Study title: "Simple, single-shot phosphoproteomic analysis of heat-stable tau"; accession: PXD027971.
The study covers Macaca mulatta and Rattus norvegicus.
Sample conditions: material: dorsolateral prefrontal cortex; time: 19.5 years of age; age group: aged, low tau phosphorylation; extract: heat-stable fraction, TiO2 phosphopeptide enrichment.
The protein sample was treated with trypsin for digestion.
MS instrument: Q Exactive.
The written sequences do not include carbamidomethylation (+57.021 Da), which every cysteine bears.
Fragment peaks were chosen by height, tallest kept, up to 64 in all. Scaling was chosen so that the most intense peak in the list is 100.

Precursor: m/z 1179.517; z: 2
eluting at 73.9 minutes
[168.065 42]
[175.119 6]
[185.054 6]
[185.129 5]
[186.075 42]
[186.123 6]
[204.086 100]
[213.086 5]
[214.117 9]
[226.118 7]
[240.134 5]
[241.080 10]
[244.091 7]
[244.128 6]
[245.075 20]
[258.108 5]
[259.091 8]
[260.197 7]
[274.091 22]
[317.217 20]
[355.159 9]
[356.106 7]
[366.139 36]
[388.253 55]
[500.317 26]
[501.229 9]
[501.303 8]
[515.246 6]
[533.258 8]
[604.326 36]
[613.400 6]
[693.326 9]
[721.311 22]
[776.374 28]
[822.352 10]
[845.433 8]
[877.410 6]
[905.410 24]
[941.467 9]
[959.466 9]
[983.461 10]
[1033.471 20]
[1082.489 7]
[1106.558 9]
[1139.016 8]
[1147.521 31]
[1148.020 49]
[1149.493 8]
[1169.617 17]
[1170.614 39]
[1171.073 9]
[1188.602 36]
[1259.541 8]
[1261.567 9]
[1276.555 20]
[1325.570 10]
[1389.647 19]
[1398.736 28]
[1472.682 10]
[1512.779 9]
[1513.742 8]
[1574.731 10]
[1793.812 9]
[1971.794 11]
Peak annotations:
  388.253 y(4)
  1148.020 parent-CH4SO++ isotope
  604.326 y(6)
  1147.521 parent-CH4SO++
  776.374 y(8)
  905.410 y(9)
  721.311 b(6)
  317.217 y(3)
  1276.555 y(12)
  1033.471 y(10)
  1389.647 y(13)
  1325.570 b(11)
  1472.682 y(14)-CH4SO
  822.352 b(7)
  501.229 b(4)
  1261.567 b(11)-CH4SO
  1793.812 y(17)-CH4SO
  355.159 b(3)-NH3
  1259.541 y(12)-NH3
  1082.489 b(9)
  226.118 b(2)-H2O
  260.197 y(2)
  244.091 int. DAG
  244.128 b(2)
Suggested sequence: KDQEGYTM(+15.99)LQDQEGDTDAGLK
Conf.: very likely
Close rivals: none
Measured neutral mass: 2357.019 Da